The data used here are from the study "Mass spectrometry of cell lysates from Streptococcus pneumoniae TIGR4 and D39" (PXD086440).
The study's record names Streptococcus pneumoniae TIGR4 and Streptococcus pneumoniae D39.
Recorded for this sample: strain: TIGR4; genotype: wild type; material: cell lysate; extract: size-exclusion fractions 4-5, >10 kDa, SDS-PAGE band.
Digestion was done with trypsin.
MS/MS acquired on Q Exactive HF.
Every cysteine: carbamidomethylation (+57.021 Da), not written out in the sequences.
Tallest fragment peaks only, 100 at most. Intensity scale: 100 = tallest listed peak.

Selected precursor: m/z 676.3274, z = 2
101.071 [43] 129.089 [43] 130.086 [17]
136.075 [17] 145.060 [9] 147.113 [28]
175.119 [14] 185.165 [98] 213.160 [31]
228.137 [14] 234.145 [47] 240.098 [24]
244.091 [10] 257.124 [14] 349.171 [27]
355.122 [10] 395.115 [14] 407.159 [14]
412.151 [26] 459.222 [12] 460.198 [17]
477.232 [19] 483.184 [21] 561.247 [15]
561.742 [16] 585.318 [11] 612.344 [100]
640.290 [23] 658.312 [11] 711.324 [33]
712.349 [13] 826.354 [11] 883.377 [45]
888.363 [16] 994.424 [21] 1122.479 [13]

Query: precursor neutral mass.
1350.640 Da; that is (m/z − 1.00728) times 2.

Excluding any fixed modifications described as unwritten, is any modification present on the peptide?
Nope.

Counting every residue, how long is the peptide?
Residue count: 12.

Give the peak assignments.
y1 +K = 147.113, y2 +S = 234.145, y3 +D = 349.171, y4 +Q = 477.232, y5 +Y = 640.290, y6 +A = 711.324, y7 +D = 826.354, y8 +G = 883.377, b2 +IV = 213.160, b7 = 712.349, y1-NH3 = 130.086, y4-H2O = 459.222, y4-NH3 = 460.198, y9-NH3 = 994.424, y10-NH3 = 1122.479, y10-H2O^2+ = 561.247, y10-NH3^2+ = 561.742, a2 = 185.165, internal QD = 244.091, internal QQ = 257.124, Q immonium = 101.071, Y immonium = 136.075

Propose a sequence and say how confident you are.
IVQQGDAYQDSK, 99%

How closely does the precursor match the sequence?
Theoretical m/z = 676.3281, thus error = -1.0 ppm.

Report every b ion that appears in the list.
b2 and b7.